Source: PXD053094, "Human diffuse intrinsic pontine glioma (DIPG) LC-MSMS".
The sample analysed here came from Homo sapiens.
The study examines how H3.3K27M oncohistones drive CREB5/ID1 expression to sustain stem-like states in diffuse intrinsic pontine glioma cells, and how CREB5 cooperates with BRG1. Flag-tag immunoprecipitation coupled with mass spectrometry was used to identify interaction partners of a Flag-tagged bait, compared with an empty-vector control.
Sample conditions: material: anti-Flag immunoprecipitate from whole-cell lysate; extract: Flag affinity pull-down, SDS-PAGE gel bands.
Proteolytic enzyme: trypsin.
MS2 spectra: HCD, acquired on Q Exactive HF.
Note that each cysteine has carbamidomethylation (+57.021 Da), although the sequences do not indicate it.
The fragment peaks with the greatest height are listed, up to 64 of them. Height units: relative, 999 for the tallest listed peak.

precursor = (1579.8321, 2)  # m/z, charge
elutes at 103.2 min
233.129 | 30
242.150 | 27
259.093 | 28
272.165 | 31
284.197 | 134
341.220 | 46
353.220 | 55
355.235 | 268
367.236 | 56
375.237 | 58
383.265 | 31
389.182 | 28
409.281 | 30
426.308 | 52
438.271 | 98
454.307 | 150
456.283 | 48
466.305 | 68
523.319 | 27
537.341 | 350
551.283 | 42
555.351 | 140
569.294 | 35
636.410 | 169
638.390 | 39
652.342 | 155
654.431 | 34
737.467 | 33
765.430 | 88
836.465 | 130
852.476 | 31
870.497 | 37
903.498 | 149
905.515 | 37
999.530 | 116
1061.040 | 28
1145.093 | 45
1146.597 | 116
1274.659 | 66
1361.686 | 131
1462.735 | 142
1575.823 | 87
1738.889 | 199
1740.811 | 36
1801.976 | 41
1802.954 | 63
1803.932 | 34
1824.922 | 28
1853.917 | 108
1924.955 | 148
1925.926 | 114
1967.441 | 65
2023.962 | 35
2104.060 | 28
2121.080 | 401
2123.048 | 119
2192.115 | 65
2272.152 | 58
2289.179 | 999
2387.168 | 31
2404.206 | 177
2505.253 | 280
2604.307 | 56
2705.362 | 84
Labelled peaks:
m/z 284.20: b3
m/z 355.24: b4
m/z 375.24: y3
m/z 383.27: internal-LVAV
m/z 426.31: a5
m/z 454.31: b5
m/z 537.34: b6-H2O
m/z 551.28: internal-PAPVAD
m/z 555.35: b6
m/z 636.41: b7-H2O
m/z 652.34: y5
m/z 654.43: b7
m/z 737.47: b8-H2O
m/z 765.43: y6
m/z 836.47: y7
m/z 852.48: b9-H2O
m/z 870.50: b9
m/z 999.53: y8
m/z 1061.04: y18++
m/z 1145.09: y20++
m/z 1146.60: y9
m/z 1274.66: y10
m/z 1361.69: y11
m/z 1462.74: y12
m/z 1575.82: y13
m/z 1738.89: y14
m/z 1853.92: y15
m/z 1924.96: y16
m/z 2104.06: y18-NH3
m/z 2121.08: y18
m/z 2192.12: y19
m/z 2272.15: y20-NH3
m/z 2289.18: y20
m/z 2387.17: y21-NH3
m/z 2404.21: y21
m/z 2505.25: y22
m/z 2604.31: y23
m/z 2705.36: y24
Sequence: ALVAVTVTDPAPVADYLTSQFYALNYSLR
Estimated confidence: confident
Modified residues: none; Monoisotopic mass: 3157.6336 Da; Error: +5.1 ppm; Matched intensity: 79%; Backbone bonds with an ion: 22 of 28; Source protein: Telomere length regulation protein TEL2 homolog (TELO2, Q9Y4R8); Organism: Homo sapiens; Measured neutral mass: 3157.650 Da; Order taken from the database: A1-V3, P12-V13, N25-Y26, S27-R29